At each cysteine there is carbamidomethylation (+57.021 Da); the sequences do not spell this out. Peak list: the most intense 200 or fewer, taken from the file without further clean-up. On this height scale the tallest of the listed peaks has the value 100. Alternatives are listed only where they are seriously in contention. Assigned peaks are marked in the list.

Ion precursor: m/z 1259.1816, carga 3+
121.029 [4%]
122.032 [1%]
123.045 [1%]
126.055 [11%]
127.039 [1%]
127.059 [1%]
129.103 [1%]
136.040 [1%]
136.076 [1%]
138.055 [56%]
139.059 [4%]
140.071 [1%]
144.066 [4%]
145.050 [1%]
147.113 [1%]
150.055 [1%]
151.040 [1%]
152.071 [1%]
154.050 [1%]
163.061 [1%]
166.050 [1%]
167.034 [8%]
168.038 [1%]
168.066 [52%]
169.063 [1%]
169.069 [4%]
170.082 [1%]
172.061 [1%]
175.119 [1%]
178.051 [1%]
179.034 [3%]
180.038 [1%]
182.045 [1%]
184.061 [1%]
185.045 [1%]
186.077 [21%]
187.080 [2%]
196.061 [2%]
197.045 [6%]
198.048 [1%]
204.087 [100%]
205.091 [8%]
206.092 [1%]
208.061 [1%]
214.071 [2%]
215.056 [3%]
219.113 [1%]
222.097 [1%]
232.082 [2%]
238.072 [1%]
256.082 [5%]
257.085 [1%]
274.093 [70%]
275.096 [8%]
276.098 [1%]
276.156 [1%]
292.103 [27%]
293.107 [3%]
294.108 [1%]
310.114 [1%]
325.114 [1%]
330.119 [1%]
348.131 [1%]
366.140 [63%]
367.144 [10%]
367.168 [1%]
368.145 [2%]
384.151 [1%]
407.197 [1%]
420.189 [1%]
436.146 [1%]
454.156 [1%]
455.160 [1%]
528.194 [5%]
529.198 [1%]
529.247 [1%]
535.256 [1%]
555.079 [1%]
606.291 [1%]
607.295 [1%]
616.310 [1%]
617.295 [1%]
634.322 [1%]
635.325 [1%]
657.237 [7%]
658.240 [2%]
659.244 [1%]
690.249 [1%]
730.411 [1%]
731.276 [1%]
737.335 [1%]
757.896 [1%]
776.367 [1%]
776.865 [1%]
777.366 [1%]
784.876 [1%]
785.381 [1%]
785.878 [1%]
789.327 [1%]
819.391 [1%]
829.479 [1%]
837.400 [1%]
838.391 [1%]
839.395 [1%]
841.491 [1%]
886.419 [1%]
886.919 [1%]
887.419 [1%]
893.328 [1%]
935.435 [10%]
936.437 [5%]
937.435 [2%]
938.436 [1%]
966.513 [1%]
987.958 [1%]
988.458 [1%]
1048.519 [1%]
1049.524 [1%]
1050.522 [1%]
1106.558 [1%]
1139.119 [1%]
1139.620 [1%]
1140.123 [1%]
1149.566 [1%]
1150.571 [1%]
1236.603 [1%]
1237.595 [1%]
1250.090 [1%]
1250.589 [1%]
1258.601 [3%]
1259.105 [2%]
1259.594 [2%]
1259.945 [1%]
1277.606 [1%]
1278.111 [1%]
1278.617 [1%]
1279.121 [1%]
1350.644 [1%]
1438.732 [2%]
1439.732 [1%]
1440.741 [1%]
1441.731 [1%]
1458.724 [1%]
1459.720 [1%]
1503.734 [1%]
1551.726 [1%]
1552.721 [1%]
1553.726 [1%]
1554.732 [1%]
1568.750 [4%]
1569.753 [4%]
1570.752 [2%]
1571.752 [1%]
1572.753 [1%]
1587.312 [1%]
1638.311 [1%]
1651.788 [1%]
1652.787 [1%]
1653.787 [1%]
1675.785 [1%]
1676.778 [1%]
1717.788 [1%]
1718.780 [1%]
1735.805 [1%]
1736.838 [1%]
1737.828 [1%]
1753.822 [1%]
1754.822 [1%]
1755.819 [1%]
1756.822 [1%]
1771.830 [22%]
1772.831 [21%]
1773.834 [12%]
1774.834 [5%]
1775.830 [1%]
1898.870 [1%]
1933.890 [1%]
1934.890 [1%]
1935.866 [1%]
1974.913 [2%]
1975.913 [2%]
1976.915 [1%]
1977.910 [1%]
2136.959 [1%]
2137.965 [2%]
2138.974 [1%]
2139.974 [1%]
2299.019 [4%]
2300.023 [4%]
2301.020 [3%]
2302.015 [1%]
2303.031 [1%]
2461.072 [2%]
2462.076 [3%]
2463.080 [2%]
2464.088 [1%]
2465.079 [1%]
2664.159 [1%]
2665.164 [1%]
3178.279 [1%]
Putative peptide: unknown
Neutral mass: 3774.523 Da

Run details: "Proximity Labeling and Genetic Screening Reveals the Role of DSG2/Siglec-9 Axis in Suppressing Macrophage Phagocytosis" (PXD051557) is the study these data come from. Material from Homo sapiens was analysed. Conditions of this sample: strain: A375 melanoma cell line; material: cells; extract: streptavidin enrichment of biotinylated proteins. Peptides were generated by digestion with trypsin. Note that the data were acquired on Q Exactive with HCD fragmentation.